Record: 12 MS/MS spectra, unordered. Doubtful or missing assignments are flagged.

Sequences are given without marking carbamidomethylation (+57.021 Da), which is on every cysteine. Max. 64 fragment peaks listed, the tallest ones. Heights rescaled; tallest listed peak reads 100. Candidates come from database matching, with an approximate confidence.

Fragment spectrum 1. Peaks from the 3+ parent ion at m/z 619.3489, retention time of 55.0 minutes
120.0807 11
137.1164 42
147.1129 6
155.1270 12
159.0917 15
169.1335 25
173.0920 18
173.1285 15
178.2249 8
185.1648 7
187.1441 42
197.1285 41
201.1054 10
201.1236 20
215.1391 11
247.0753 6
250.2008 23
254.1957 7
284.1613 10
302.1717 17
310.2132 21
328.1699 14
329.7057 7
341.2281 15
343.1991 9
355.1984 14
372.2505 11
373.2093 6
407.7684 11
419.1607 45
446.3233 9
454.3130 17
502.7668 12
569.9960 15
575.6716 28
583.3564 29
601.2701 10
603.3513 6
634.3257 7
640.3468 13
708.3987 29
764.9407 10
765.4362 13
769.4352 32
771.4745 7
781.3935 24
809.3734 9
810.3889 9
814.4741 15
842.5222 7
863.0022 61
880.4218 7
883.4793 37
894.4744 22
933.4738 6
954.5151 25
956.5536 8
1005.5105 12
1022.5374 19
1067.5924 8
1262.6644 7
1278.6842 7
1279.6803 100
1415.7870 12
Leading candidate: MPVIK[Label:13C(6)15N(2)]PDIANWELSVK[Label:13C(6)15N(2)] - 99%
Calculated monoisotopic mass: 1855.0248 Da
Fragment annotation: 155.1270 (y1), 254.1957 (y2), 341.2281 (y3), 454.3130 (y4), 583.3564 (y5), 769.4352 (y6), 883.4793 (y7), 954.5151 (y8), 1067.5924 (y9), 1279.6803 (y11), 640.3468 (y11^2), 1415.7870 (y12), 708.3987 (y12^2), 764.9407 (y13^2), 814.4741 (y14^2), 863.0022 (y15^2), 575.6716 (y15^3), 328.1699 (b3), 137.1164 (y1-H2O), 1262.6644 (y11-NH3), 201.1054 (a2), 169.1335 (internal-PV-CO), 173.1285 (internal-LS-CO), 197.1285 (internal-PV), 201.1236 (internal-LS), 250.2008 (internal-IK[Label:13C(6)15N(2)]), 310.2132 (internal-PVI), 446.3233 (internal-PVIK[Label:13C(6)15N(2)]), 159.0917 (Imm-W), 765.4362 (y13^2+i)

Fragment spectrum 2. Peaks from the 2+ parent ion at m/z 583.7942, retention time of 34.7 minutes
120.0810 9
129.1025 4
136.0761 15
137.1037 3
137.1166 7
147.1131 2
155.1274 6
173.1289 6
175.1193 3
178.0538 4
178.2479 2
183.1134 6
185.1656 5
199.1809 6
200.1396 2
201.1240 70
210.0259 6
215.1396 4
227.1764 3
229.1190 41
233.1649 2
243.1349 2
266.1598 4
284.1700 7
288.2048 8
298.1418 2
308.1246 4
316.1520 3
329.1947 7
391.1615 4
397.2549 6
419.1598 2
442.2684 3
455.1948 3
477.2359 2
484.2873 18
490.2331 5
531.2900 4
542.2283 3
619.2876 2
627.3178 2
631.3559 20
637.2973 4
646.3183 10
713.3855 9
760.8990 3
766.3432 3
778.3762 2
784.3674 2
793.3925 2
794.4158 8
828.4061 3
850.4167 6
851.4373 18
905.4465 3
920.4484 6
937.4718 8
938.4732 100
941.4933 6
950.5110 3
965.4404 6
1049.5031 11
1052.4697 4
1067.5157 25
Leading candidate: VESGYFSLEK[Label:13C(6)15N(2)] - 99%
Calculated monoisotopic mass: 1165.5747 Da
Fragment annotation: 155.1274 (y1), 284.1700 (y2), 397.2549 (y3), 484.2873 (y4), 631.3559 (y5), 794.4158 (y6), 851.4373 (y7), 938.4732 (y8), 1067.5157 (y9), 229.1190 (b2), 316.1520 (b3), 137.1166 (y1-H2O), 266.1598 (y2-H2O), 1049.5031 (y9-H2O), 298.1418 (b3-H2O), 201.1240 (a2), 215.1396 (internal-LE-CO), 243.1349 (internal-LE), 308.1246 (internal-SGY), 455.1948 (internal-SGYF), 477.2359 (internal-FSLE), 120.0810 (Imm-F), 136.0761 (Imm-Y)

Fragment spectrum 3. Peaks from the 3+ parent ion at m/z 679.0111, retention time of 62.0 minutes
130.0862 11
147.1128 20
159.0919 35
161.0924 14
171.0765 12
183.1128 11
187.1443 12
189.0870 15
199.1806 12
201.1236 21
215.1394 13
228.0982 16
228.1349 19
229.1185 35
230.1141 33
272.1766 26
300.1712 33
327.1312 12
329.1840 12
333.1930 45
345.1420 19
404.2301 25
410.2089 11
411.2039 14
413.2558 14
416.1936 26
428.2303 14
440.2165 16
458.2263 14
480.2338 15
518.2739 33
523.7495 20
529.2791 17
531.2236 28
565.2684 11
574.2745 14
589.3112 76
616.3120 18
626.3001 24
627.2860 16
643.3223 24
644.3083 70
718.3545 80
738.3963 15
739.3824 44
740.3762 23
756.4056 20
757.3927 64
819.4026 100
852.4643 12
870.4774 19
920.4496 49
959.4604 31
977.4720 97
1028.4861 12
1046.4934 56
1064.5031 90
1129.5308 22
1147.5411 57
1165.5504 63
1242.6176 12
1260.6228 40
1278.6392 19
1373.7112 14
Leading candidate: IN[Deamidated]TQWLLTSGTTEANAWK - 55%; or INTQ[Deamidated]WLLTSGTTEANAWK - 40%
The site of the modification is ambiguous.
Fragment annotation for the leading candidate: 147.1128 (y1), 333.1930 (y2), 404.2301 (y3), 518.2739 (y4), 589.3112 (y5), 718.3545 (y6), 819.4026 (y7), 410.2089 (y7^2), 920.4496 (y8), 977.4720 (y9), 1064.5031 (y10), 1165.5504 (y11), 1278.6392 (y12), 229.1185 (b2), 458.2263 (b4), 644.3083 (b5), 757.3927 (b6), 870.4774 (b7), 130.0862 (y1-NH3), 959.4604 (y9-H2O), 480.2338 (y9-H2O^2), 1046.4934 (y10-H2O), 523.7495 (y10-H2O^2), 1147.5411 (y11-H2O), 574.2745 (y11-H2O^2), 1260.6228 (y12-H2O), 1373.7112 (y13-H2O), 440.2165 (b4-H2O), 626.3001 (b5-H2O), 739.3824 (b6-H2O), 852.4643 (b7-H2O), 201.1236 (a2), 616.3120 (a5), 161.0924 (internal-TS-CO), 171.0765 (internal-TS-H2O), 187.1443 (internal-LT-CO), 189.0870 (internal-TS), 215.1394 (internal-LT), 230.1141 (internal-TQ), 272.1766 (internal-WL-CO), 300.1712 (internal-WL), 327.1312 (internal-N[Deamidated]TQ-H2O), 345.1420 (internal-N[Deamidated]TQ), 413.2558 (internal-WLL), 416.1936 (internal-TQW), 428.2303 (internal-QWL), 529.2791 (internal-TQWL), 531.2236 (internal-N[Deamidated]TQW), 159.0919 (Imm-W)

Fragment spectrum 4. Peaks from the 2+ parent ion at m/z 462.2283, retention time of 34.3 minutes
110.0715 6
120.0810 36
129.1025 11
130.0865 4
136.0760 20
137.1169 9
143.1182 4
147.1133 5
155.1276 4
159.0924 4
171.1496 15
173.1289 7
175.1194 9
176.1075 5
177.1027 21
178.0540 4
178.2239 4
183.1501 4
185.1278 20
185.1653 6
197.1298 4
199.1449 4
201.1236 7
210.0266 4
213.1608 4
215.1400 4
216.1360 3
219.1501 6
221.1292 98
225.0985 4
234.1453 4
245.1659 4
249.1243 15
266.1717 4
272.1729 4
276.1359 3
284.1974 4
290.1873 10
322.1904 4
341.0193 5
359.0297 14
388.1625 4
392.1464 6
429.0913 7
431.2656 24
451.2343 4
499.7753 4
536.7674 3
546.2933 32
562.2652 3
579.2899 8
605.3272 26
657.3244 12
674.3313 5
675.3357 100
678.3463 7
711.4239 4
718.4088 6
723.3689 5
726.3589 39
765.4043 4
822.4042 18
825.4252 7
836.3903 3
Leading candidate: TFEDFVR[Label:13C(6)15N(4)] - 99%
Calculated monoisotopic mass: 922.4424 Da
Fragment annotation: 185.1278 (y1), 284.1974 (y2), 431.2656 (y3), 546.2933 (y4), 675.3357 (y5), 822.4042 (y6), 249.1243 (b2), 657.3244 (y5-H2O), 221.1292 (a2), 392.1464 (internal-FED), 120.0810 (Imm-F)

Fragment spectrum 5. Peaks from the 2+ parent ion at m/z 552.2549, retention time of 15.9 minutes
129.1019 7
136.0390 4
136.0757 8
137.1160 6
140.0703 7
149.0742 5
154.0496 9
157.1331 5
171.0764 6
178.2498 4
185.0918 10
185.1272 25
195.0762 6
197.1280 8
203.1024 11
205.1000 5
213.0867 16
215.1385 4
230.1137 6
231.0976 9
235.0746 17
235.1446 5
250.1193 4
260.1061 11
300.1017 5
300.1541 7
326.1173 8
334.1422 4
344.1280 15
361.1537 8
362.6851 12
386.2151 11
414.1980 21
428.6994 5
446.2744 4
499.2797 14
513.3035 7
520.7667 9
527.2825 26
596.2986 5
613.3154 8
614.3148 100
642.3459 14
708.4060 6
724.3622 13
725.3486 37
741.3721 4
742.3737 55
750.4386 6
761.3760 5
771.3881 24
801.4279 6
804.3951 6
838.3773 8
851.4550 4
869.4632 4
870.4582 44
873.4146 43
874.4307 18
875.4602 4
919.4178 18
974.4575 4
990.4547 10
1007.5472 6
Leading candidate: ETMQSLNDR[Label:13C(6)15N(4)] - 99%
Calculated monoisotopic mass: 1102.4952 Da
Fragment annotation: 185.1272 (y1), 300.1541 (y2), 414.1980 (y3), 527.2825 (y4), 614.3148 (y5), 742.3737 (y6), 873.4146 (y7), 974.4575 (y8), 231.0976 (b2), 596.2986 (y5-H2O), 724.3622 (y6-H2O), 725.3486 (y6-NH3), 362.6851 (y6-H2O^2), 428.6994 (y7-NH3^2), 213.0867 (b2-H2O), 344.1280 (b3-H2O), 203.1024 (a2), 334.1422 (a3), 260.1061 (internal-MQ), 361.1537 (internal-TMQ)

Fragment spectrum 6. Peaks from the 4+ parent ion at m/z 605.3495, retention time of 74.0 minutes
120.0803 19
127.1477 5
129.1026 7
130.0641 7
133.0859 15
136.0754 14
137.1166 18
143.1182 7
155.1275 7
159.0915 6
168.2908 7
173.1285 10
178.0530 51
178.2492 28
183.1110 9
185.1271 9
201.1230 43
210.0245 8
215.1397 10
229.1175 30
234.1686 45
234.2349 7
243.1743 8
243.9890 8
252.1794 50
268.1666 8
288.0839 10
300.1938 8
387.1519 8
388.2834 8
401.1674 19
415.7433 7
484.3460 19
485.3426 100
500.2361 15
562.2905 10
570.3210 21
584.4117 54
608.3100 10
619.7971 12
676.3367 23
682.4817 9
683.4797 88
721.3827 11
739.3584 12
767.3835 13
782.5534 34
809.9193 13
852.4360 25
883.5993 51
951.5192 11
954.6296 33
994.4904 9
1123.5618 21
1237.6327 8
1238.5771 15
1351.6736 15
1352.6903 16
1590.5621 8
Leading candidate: LDGDVLMK[Label:13C(6)15N(2)]DVQEIATVVVPK[Label:13C(6)15N(2)]PK[Label:13C(6)15N(2)] - 99%
Calculated monoisotopic mass: 2417.3666 Da
Fragment annotation: 155.1275 (y1), 252.1794 (y2), 388.2834 (y3), 485.3426 (y4), 243.1743 (y4^2), 584.4117 (y5), 683.4797 (y6), 782.5534 (y7), 883.5993 (y8), 954.6296 (y9), 229.1175 (b2), 401.1674 (b4), 500.2361 (b5), 1351.6736 (b12), 676.3367 (b12^2), 137.1166 (y1-H2O), 234.1686 (y2-H2O), 809.9193 (b15-H2O^2), 201.1230 (a2), 185.1271 (internal-IA), 288.0839 (internal-DGD), 300.1938 (internal-TVV), 387.1519 (internal-DGDV)

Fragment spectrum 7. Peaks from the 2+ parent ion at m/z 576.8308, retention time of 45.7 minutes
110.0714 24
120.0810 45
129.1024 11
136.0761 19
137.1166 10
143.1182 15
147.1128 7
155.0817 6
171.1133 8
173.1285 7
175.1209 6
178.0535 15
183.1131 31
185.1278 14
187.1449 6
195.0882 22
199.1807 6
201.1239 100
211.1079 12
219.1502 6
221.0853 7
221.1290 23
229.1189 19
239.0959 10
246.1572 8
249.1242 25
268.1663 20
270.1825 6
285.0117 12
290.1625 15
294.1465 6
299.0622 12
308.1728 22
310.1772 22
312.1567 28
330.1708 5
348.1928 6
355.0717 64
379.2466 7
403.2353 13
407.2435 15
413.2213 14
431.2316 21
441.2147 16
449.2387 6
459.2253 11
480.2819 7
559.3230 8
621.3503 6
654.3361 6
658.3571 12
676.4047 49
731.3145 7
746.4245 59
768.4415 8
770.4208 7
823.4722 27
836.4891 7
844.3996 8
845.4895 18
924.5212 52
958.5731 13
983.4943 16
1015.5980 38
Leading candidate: HGLVPFAFVR[Label:13C(6)15N(4)] - 99%
Calculated monoisotopic mass: 1151.6479 Da
Fragment annotation: 185.1278 (y1), 746.4245 (y6), 845.4895 (y7), 958.5731 (y8), 1015.5980 (y9), 195.0882 (b2), 308.1728 (b3), 407.2435 (b4), 290.1625 (b3-H2O), 379.2466 (a4), 270.1825 (internal-GLV), 110.0714 (Imm-H), 120.0810 (Imm-F)

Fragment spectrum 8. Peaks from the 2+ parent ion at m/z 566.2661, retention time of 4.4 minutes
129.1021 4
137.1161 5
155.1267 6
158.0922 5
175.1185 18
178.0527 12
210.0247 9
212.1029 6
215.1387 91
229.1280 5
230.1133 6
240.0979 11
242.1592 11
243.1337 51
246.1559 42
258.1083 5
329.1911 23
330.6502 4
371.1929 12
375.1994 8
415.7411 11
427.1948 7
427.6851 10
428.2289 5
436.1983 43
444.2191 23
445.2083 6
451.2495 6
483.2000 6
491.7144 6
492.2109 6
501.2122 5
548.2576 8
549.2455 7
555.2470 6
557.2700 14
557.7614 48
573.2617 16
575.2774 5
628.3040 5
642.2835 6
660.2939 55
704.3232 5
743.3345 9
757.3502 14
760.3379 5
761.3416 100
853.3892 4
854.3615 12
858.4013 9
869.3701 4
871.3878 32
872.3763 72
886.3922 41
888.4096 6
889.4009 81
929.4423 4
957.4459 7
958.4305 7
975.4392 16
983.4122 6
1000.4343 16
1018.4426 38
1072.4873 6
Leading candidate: LEQTSEDSSK[Label:13C(6)15N(2)] - 99%
Calculated monoisotopic mass: 1130.5183 Da
Fragment annotation: 155.1267 (y1), 242.1592 (y2), 329.1911 (y3), 444.2191 (y4), 573.2617 (y5), 660.2939 (y6), 330.6502 (y6^2), 761.3416 (y7), 889.4009 (y8), 445.2083 (y8^2), 1018.4426 (y9), 243.1337 (b2), 371.1929 (b3), 137.1161 (y1-H2O), 427.1948 (y4-NH3), 555.2470 (y5-H2O), 642.2835 (y6-H2O), 743.3345 (y7-H2O), 871.3878 (y8-H2O), 436.1983 (y8-H2O^2), 1000.4343 (y9-H2O), 501.2122 (y9-NH3^2), 215.1387 (a2), 212.1029 (internal-QT-H2O), 230.1133 (internal-QT), 240.0979 (internal-EQ-H2O), 258.1083 (internal-EQ)

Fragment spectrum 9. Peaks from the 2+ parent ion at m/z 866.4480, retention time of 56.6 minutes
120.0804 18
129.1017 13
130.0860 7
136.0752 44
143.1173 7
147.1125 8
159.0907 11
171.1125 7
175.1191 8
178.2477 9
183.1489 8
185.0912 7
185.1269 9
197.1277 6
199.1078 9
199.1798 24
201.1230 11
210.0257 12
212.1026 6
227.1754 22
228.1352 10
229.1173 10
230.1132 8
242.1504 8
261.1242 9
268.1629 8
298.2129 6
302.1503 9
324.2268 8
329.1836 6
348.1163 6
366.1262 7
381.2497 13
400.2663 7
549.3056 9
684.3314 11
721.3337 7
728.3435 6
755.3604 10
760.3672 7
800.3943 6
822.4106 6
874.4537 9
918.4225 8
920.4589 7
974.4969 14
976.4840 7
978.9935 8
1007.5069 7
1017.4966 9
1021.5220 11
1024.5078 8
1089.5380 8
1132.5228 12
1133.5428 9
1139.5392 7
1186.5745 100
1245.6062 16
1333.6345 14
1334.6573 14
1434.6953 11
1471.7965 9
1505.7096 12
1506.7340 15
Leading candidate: YPLLLDVYAGPCSQK[Label:13C(6)15N(2)] - 90%
Calculated monoisotopic mass: 1730.8793 Da
Fragment annotation: 684.3314 (y6), 755.3604 (y7), 918.4225 (y8), 1017.4966 (y9), 1132.5228 (y10), 1245.6062 (y11), 261.1242 (b2), 136.0752 (Imm-Y)
Another precursor seems to contribute: LIATFPDTLTYSAYR (2+), giving 175.1191 (y1), 227.1754 (b2), 298.2129 (b3), 760.3672 (y6), 974.4969 (y8), 1186.5745 (y10), 1434.6953 (y12)

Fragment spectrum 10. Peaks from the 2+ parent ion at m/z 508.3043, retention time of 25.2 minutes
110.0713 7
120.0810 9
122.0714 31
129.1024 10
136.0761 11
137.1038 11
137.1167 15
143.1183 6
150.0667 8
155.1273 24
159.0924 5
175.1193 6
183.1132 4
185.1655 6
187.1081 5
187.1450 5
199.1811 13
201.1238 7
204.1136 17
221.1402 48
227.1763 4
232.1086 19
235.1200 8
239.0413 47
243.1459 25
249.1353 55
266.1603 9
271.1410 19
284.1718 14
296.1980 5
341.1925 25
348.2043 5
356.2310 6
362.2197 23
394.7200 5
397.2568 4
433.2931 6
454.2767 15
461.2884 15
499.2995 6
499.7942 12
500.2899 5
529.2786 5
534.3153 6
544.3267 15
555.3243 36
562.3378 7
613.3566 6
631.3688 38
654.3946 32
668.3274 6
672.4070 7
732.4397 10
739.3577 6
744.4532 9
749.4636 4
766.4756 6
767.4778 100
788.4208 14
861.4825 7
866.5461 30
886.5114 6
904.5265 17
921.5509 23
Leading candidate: GR[Label:13C(6)15N(4)]LPQLGEK[Label:13C(6)15N(2)] - 55%
Fragment annotation: 155.1273 (y1), 284.1718 (y2), 341.1925 (y3), 454.2767 (y4), 562.3378 (b5), 732.4397 (b7), 861.4825 (b8), 137.1167 (y1-H2O), 266.1603 (y2-H2O), 544.3267 (b5-H2O), 499.2995 (p-H2O^2), 499.7942 (p-NH3^2)

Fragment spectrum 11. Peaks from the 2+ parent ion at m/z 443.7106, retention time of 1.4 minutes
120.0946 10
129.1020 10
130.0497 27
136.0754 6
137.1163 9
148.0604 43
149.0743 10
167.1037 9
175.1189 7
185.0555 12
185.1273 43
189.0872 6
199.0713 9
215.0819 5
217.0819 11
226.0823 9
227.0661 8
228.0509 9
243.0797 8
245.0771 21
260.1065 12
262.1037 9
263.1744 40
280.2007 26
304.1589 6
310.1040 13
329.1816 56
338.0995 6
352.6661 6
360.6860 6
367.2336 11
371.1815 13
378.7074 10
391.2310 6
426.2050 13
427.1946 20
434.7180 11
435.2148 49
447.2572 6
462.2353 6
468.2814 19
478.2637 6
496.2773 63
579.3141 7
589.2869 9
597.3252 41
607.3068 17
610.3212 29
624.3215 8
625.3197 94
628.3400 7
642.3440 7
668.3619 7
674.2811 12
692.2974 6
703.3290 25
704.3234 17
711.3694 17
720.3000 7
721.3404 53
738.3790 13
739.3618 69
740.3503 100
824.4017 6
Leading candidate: LR[Label:13C(6)15N(4)]SEENE - 98%
Calculated monoisotopic mass: 885.4067 Da
Fragment annotation: 148.0604 (y1), 262.1037 (y2), 280.2007 (b2), 367.2336 (b3), 496.2773 (b4), 625.3197 (b5), 739.3618 (b6), 130.0497 (y1-H2O), 245.0771 (y2-NH3), 263.1744 (b2-NH3), 478.2637 (b4-H2O), 607.3068 (b5-H2O), 304.1589 (b5-H2O^2), 468.2814 (a4), 597.3252 (a5), 711.3694 (a6)

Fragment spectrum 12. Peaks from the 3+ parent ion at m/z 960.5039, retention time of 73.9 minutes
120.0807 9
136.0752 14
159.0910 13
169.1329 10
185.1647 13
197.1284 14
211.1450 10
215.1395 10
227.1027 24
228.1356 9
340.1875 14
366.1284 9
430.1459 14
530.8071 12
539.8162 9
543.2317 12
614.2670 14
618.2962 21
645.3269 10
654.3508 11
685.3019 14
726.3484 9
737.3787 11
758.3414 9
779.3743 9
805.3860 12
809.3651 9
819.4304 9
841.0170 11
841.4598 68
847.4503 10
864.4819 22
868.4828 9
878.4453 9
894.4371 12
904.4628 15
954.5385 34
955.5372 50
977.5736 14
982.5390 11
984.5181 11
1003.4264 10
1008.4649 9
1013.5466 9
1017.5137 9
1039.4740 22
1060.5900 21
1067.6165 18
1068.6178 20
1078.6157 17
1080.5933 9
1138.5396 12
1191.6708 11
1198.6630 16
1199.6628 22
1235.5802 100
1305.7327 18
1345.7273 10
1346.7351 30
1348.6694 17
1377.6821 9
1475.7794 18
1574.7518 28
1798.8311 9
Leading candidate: LPIPESQVITINPELPVEEAAE[Methyl]DYAK - 10%; or LPIPESQVITINPELPVE[Methyl]EAAEDYAK - 10%; or LPIPESQVITINPELPVEE[Methyl]AAEDYAK - 10%; or LPIPESQVITINPELPVEEAAED[Methyl]YAK - 5%
The site of the modification is ambiguous.
Fragment annotation for the leading candidate: 1039.4740 (y9), 1138.5396 (y10), 1235.5802 (y11), 618.2962 (y11^2), 1348.6694 (y12), 1574.7518 (y14), 211.1450 (b2), 864.4819 (b8), 977.5736 (b9), 1078.6157 (b10), 1305.7327 (b12), 779.3743 (y14-NH3^2), 847.4503 (b8-NH3), 1060.5900 (b10-H2O), 340.1875 (internal-IPE), 654.3508 (internal-PESQVI), 136.0752 (Imm-Y)

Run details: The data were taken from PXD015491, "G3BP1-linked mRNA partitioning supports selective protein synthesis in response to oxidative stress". Origin (species): Homo sapiens. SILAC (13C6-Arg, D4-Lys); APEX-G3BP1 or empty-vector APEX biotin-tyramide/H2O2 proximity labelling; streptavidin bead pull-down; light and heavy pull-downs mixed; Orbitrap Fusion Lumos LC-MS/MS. Experimental condition: strain: PC-3; material: cells; extract: streptavidin pull-down of APEX-biotinylated proteins; silac mix: light empty-vector APEX control and heavy APEX-G3BP1. The protease used was trypsin. The spectra come from Orbitrap Fusion Lumos, and fragmentation was by HCD.